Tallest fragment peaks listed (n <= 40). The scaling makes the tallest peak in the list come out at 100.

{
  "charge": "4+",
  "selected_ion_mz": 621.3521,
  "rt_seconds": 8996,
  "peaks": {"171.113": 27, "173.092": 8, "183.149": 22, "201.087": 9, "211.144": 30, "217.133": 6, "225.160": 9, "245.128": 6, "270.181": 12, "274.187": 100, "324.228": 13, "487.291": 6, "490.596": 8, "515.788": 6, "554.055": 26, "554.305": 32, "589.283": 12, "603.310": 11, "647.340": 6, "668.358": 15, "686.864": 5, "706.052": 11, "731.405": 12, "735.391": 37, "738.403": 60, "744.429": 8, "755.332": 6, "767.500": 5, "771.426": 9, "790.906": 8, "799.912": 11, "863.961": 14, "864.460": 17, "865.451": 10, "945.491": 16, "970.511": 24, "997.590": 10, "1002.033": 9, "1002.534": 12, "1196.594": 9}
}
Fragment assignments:
y_2 +VR 274.19
y_5 +DVD 603.31
y_6 +K 731.41
y_8 2+ +WL 515.79
y_12 2+ 686.86
y_13 2+ +P 735.39
y_13 3+ 490.60
y_14 2+ +E 799.91
y_15 2+ +K 863.96
y_16 2+ +Y 945.49
y_17 2+ +I 1002.03
y_17 3+ 668.36
y_18 3+ +L 706.05
y_19 3+ +P 738.40
y_19 4+ 554.06
y_20 3+ +V 771.43
b_2 +GL 171.11
b_3 +V 270.18
y_14-H2O 2+ 790.91
int PL-CO 183.15
int PL 211.14
int PLI 324.23
int PLIY 487.29
int PLIYKE 744.43
y_19 4+ isotope 554.31
y_15 2+ isotope 864.46
y_17 2+ isotope 1002.53
Best candidate: GLVPLIYKEPGLGDWLKDVDVR, probability 99%
Elemental formula: C116H184N28O32; Calculated mass: 2481.3631 Da; Mass error: +6.5 ppm; Intensity explained: 82%; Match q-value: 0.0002; Protein match: Pyruvate kinase (Pyk, O62619); Residues: 470-491; Taxon: Drosophila melanogaster; Observed mass: 2481.379 Da; Order not fixed by the main ion series: G1-L2, G11-D14, W15-L16, D18-D20, V21-R22

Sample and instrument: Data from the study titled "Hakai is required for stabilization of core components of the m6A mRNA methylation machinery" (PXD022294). Species sampled: Drosophila melanogaster. The sample: strain: S2R+; material: cells; silac mix: Hakai knockdown (heavy) vs lacZ control knockdown (light), forward. The protease used was trypsin. Tandem mass spectra were obtained on Q Exactive Plus by means of HCD fragmentation.